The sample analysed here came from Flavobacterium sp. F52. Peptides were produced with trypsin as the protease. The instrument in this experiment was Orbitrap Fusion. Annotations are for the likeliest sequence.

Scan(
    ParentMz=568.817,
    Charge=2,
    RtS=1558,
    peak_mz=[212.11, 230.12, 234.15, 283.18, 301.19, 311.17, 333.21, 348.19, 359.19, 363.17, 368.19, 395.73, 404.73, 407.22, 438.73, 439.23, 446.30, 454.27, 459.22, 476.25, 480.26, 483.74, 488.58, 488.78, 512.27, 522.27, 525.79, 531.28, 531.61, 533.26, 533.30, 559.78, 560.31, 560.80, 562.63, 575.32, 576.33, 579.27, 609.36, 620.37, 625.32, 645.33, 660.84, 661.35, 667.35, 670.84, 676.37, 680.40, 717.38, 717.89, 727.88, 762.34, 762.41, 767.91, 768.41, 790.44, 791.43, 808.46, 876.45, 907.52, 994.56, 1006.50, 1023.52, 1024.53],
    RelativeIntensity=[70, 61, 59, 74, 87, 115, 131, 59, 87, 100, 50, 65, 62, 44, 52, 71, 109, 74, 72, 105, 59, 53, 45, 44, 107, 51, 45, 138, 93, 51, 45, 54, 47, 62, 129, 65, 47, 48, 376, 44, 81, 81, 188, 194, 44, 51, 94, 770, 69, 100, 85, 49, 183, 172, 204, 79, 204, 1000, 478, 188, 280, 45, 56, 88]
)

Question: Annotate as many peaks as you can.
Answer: 234.15 y2; 311.17 b4-H2O; 333.21 y3; 348.19 internal AYL; 363.17 internal QAY; 395.73 y7-H2O(2+); 404.73 y7(2+); 439.23 b5-H2O; 446.30 y4; 454.27 y8(2+); 476.25 internal QAYL; 488.78 y9-H2O(2+); 533.30 y10(2+); 560.31 prec-NH3(2+); 609.36 y5; 680.40 y6; 790.44 y7-H2O; 791.43 y7-NH3; 808.46 y7; 907.52 y8; 994.56 y9

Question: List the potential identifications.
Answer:
#1 AASVQAYLVSK - 99%

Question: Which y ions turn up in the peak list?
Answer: y2, y3, y4, y5, y6, y7, y8, y9 and y10.